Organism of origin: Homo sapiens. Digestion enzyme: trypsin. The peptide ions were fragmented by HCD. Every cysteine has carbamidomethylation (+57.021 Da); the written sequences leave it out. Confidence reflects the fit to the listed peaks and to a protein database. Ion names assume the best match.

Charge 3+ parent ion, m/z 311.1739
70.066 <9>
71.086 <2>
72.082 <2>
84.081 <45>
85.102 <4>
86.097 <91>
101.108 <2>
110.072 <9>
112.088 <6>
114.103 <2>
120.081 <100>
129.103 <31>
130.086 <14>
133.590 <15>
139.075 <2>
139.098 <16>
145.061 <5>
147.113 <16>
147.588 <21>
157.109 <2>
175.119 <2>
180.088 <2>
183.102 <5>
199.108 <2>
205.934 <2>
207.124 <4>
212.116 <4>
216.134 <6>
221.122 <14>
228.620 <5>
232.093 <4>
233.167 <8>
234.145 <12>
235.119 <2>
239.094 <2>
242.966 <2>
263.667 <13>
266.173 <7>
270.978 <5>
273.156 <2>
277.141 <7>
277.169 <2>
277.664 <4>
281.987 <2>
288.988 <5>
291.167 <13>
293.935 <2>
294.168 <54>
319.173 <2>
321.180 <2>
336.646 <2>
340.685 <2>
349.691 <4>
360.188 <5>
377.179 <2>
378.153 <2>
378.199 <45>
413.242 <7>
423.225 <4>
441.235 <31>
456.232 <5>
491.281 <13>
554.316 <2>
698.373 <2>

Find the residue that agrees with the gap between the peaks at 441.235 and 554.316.
Subtraction gives 113.081, which matches the residue mass of leucine or isoleucine (L/I) (113.084).

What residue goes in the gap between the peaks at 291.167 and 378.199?
The observed gap, 87.032, agrees with the residue mass of serine (S), 87.032.

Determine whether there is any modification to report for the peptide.
None to report.

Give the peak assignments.
  147.113 y1
  234.145 y2
  291.167 y3
  378.199 y4
  491.281 y5
  294.168 b2
  147.588 b2 2+
  441.235 b3
  221.122 b3 2+
  554.316 b4
  277.664 b4 2+
  321.180 b5 2+
  698.373 b6
  349.691 b6 2+
  129.103 y1-H2O
  130.086 y1-NH3
  216.134 y2-H2O
  273.156 y3-H2O
  360.188 y4-H2O
  277.141 b2-NH3
  139.075 b2-NH3 2+
  423.225 b3-H2O
  212.116 b3-H2O 2+
  340.685 b6-H2O 2+
  266.173 a2
  413.242 a3
  145.061 int(SG)
  232.093 int(SGS)
  84.081 immonium K-NH3
  86.097 immonium L/I
  101.108 immonium K
  110.072 immonium H
  112.088 immonium R-NH3
  120.081 immonium F

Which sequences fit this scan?
RHFLSGSK (confidence 0.90)

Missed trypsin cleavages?
Total missed: 1 (after R1).

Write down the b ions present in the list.
b2, b3, b4, b5 and b6.

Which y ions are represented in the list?
y1, y2, y3, y4 and y5.

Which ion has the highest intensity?
m/z: 120.081 | Ion: immonium F | Description: the immonium ion of phenylalanine